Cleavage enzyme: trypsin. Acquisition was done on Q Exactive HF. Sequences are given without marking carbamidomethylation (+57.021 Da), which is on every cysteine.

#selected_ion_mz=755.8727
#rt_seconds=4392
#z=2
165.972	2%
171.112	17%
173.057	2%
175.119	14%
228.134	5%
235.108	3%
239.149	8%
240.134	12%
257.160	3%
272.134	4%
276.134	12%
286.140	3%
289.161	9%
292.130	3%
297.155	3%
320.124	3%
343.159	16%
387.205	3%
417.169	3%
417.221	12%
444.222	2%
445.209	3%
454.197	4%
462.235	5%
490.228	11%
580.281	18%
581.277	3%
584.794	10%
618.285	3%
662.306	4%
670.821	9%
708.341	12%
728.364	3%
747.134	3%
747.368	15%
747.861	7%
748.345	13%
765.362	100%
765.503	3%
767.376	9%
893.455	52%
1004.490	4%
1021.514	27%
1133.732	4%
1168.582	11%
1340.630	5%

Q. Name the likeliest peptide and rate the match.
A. GLGDFQKGQYQNR (0.99)

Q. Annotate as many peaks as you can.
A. 175.119 = y1; 289.161 = y2; 417.221 = y3; 580.281 = y4; 708.341 = y5; 765.362 = y6; 893.455 = y7; 1021.514 = y8; 1168.582 = y9; 584.794 = y9^2+; 1340.630 = y11; 670.821 = y11^2+; 171.112 = b2; 228.134 = b3; 343.159 = b4; 490.228 = b5; 618.285 = b6; 272.134 = y2-NH3; 1004.490 = y8-NH3; 662.306 = y11-NH3^2+; 728.364 = b7-H2O; 462.235 = a5; 173.057 = int. GD; 257.160 = int. QK; 276.134 = int. FQ; 286.140 = int. LGD; 292.130 = int. QY; 320.124 = int. GDF

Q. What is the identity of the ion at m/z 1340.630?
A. Identity of m/z 1340.630: y11 - the last 11 residues (GDFQKGQYQNR), charge 1+.

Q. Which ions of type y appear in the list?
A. y1, y2, y3, y4, y5, y6, y7, y8, y9 and y11.

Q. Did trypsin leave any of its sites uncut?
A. No cut occurred after K7, so the count is 1.